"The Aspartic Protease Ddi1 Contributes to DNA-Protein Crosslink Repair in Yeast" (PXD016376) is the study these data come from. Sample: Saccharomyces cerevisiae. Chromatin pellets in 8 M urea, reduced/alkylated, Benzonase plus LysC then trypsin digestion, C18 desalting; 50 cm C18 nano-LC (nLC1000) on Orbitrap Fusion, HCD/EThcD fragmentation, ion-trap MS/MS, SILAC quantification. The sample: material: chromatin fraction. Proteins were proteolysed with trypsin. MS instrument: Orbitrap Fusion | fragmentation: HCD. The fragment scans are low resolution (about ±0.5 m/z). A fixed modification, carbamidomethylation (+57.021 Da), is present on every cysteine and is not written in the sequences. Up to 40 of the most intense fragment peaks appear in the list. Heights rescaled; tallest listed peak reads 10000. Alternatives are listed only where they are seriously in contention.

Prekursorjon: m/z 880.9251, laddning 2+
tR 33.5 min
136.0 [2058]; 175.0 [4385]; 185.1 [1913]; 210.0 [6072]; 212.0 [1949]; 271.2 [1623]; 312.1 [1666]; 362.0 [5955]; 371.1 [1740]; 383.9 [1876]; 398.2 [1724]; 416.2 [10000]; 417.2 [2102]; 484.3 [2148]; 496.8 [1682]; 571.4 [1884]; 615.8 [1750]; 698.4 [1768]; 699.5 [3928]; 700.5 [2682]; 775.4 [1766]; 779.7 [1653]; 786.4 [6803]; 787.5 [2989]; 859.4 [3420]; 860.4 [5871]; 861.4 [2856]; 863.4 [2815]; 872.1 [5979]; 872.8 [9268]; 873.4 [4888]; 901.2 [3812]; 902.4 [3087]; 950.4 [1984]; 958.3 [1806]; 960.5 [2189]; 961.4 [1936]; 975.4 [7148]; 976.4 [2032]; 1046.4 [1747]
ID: RGATTEEDDALADQLR - probable
Modified residues: none
Molecular formula: C70H117N23O30
Precursor error: +1.1 ppm
Intensity explained: 48%
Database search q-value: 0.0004
From protein: Anthranilate synthase component 1 (TRP2, P00899)
Protein positions: 320-335
Protein's organism: Saccharomyces cerevisiae
Neutral mass: 1759.836 Da
Order not fixed by the main ion series: R1-D8, L11-A12, Q14-L15
Fragment ions: 175.0 y1; 416.2 y3; 786.4 y7; 901.2 y8; 860.4 b8; 975.4 b9; 1046.4 b10; 615.8 b12^2; 271.2 y2-NH3; 398.2 y3-H2O; 698.4 y6-NH3; 958.3 b9-NH3; 872.1 prec-H2O^2; 417.2 y3 iso1; 787.5 y7 iso1; 861.4 b8 iso1; 976.4 b9 iso1